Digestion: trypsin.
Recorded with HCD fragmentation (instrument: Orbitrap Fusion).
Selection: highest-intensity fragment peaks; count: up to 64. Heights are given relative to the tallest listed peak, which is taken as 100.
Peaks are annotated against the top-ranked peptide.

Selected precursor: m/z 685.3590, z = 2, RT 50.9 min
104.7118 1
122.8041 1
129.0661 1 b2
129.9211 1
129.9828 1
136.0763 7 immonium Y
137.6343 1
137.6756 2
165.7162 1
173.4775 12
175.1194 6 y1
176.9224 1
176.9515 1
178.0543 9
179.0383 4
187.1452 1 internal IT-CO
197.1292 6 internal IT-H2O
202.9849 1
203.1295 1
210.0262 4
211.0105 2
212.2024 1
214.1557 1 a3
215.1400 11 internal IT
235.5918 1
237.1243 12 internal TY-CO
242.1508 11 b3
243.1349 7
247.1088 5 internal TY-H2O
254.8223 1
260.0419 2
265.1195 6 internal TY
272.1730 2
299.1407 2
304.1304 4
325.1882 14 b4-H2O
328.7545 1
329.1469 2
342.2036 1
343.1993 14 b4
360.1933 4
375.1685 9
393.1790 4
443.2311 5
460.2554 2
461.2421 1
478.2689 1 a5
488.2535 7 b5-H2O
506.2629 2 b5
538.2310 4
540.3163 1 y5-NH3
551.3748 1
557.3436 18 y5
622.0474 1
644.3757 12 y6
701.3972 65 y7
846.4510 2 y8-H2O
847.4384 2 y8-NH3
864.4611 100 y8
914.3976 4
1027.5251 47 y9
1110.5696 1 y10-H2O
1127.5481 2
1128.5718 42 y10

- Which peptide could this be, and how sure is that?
  GAITYYGSPTALR
Chance of being right: 99%

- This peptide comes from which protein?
  NAD-dependent epimerase/dehydratase family protein (DVU_0342, Q72F72), residues 175 to 187.

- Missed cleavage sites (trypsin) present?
  No missed sites.

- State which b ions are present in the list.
  b2, b3, b4 and b5.

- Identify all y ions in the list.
  y1, y5, y6, y7, y8, y9 and y10.